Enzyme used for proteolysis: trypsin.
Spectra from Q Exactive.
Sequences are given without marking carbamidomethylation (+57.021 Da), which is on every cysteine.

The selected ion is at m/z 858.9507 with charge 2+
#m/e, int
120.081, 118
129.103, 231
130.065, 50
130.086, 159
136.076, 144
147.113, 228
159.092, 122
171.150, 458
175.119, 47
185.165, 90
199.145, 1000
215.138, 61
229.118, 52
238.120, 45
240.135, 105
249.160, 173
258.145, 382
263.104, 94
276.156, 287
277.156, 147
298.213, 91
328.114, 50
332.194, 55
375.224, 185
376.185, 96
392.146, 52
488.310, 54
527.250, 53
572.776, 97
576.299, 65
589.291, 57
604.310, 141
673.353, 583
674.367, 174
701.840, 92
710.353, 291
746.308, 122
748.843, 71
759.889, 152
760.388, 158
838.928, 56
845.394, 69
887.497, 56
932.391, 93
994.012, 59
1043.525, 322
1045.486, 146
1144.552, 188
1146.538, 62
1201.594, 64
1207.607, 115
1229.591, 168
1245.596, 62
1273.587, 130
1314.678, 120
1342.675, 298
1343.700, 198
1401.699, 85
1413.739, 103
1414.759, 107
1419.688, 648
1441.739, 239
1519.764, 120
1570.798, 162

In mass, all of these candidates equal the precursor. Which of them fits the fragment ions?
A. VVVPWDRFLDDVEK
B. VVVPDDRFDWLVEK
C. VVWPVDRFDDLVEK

Answer: B
A count of matched b and y ions gives 11 for A, 16 for B and 10 for C.

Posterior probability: 99%
Interpreted peaks:
| m/z | ion |
|---|---|
| 120.081 | F immonium |
| 129.103 | y(1)-H2O+ |
| 130.086 | y(1)-NH3+ |
| 147.113 | y(1)+ |
| 159.092 | W immonium |
| 171.150 | a(2)+ |
| 199.145 | b(2)+ |
| 229.118 | int VE |
| 258.145 | y(2)-H2O+ |
| 263.104 | int FD |
| 276.156 | y(2)+ |
| 298.213 | b(3)+ |
| 328.114 | int PDD |
| 375.224 | y(3)+ |
| 488.310 | y(4)+ |
| 604.310 | y(9)++ |
| 701.840 | y(11)-NH3++ |
| 710.353 | y(11)++ |
| 746.308 | int PDDRFD |
| 759.889 | y(12)++ |
| 760.388 | y(12)++ M+1 |
| 1043.525 | b(9)+ |
| 1201.594 | a(10)+ |
| 1207.607 | y(9)+ |
| 1229.591 | b(10)+ |
| 1314.678 | a(11)+ |
| 1342.675 | b(11)+ |
| 1401.699 | y(11)-H2O+ |
| 1419.688 | y(11)+ |
| 1441.739 | b(12)+ |
| 1570.798 | b(13)+ |